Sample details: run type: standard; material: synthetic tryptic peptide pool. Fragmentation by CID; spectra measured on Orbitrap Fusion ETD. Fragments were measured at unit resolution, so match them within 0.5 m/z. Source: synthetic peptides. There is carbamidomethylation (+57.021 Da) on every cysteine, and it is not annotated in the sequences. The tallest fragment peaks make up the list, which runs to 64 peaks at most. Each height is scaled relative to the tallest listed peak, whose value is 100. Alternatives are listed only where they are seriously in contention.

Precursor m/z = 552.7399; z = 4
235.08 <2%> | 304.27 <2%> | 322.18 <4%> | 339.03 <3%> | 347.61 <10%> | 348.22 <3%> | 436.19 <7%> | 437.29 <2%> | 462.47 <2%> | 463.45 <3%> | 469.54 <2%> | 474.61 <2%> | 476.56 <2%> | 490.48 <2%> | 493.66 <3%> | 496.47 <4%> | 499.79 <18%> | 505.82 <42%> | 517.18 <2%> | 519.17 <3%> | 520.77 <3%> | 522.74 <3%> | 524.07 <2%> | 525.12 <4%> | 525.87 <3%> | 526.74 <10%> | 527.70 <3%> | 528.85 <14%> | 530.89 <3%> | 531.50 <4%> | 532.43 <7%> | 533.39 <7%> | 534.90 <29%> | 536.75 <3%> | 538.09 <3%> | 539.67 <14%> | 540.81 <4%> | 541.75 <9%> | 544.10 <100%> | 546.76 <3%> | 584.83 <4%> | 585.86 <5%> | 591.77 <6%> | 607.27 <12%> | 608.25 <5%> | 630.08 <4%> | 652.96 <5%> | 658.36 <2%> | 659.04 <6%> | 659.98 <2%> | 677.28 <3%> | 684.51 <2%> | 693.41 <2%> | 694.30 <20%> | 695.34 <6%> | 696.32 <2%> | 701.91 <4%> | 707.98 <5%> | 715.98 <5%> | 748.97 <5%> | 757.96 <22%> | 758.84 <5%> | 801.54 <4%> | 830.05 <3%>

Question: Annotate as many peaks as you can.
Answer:
b13+++	505.82
b14+++	534.90
b13++	757.96
y6	694.30
y13+++ or b14-H2O+++	528.85
y5	607.27
y6++	347.61
y3	436.19
y6 M+1	695.34
y5 M+1	608.25
y2	322.18
y3 M+1	437.29
b2	235.08

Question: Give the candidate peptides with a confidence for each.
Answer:
1. PHGVSM(+15.99)KHYDCGESGNNFR (99%)

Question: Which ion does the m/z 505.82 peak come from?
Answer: m/z 505.82 corresponds to b13+++, i.e. the first 13 residues (PHGVSMKHYDCGE), charge 3+.

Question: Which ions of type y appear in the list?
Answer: y2, y3, y5 and y6.

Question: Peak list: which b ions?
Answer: b2, b13 and b14.